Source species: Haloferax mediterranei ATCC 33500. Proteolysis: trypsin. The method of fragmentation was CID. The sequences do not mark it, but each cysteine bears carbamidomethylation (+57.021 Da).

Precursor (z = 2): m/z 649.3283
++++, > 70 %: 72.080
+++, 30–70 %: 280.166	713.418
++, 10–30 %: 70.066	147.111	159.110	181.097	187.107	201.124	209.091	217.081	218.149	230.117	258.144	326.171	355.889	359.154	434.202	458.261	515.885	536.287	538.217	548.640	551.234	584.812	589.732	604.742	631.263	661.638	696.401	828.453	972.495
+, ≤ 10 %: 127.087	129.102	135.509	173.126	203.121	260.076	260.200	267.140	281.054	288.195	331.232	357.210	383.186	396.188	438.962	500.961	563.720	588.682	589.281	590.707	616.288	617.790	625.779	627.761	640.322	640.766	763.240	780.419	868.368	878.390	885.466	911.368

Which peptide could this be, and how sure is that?
EPVSGDPGEVLAK
Conf.: fairly high, 90%
Other candidates: nothing close

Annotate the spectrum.
72.080 [imm V], 713.418 [y7], 584.812 [y12 2+], 536.287 [y11 2+], 359.154 [int(VSGD)], 201.124 [y2-NH3], 70.066 [imm P], 972.495 [y10], 187.107 [int(VS)], 218.149 [y2], 326.171 [b3], 147.111 [y1], 828.453 [y8], 209.091 [b2-H2O], 640.322 [precursor-H2O 2+], 331.232 [y3], 357.210 [y7 2+], 885.466 [y9], 868.368 [b9], 129.102 [y1-H2O]

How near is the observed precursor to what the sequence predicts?
The expected m/z is 649.3353, making the error -10.9 ppm.